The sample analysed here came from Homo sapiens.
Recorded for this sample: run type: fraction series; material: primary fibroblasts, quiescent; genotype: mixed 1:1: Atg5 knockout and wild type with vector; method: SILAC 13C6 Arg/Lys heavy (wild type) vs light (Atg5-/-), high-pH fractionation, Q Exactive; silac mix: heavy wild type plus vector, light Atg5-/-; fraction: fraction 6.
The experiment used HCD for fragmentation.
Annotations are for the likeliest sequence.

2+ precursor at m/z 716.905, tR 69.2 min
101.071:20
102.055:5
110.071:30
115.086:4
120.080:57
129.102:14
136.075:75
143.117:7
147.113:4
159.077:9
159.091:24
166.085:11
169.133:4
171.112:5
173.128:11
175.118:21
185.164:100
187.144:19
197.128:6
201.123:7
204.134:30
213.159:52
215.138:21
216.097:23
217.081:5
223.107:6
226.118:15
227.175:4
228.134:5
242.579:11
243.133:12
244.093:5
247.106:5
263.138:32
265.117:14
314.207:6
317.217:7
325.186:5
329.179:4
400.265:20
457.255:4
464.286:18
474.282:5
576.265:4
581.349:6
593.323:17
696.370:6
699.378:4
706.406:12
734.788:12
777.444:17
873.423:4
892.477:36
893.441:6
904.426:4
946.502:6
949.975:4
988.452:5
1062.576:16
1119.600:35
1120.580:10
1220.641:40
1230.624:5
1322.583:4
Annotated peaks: {"147.113": "y1", "204.134": "y2", "317.217": "y3", "464.286": "y4", "593.323": "y5", "706.406": "y6", "777.444": "y7", "892.477": "y8", "1062.576": "y10", "1119.600": "y11", "1220.641": "y12", "213.159": "b2", "314.207": "b3", "129.102": "y1-H2O", "185.164": "a2", "143.117": "internal GL-CO", "159.077": "internal TG", "171.112": "internal GL", "187.144": "internal LT-CO", "197.128": "internal LT-H2O", "215.138": "internal LT", "216.097": "internal TGG", "228.134": "internal GGL", "243.133": "internal LE", "329.179": "internal LTGG", "102.055": "Imm-E", "120.080": "Imm-F"}
Sequences that fit:
#1 VLTGGLDALEFIGK | 0.99
Mods: none | Calculated monoisotopic mass: 1431.7973 Da | Matched intensity: 58% | Bonds covered: 11 of 13 | Protein's organism: Homo sapiens | Precursor neutral mass: 1431.795 Da | Order taken from the database: V1-L2, G5-L6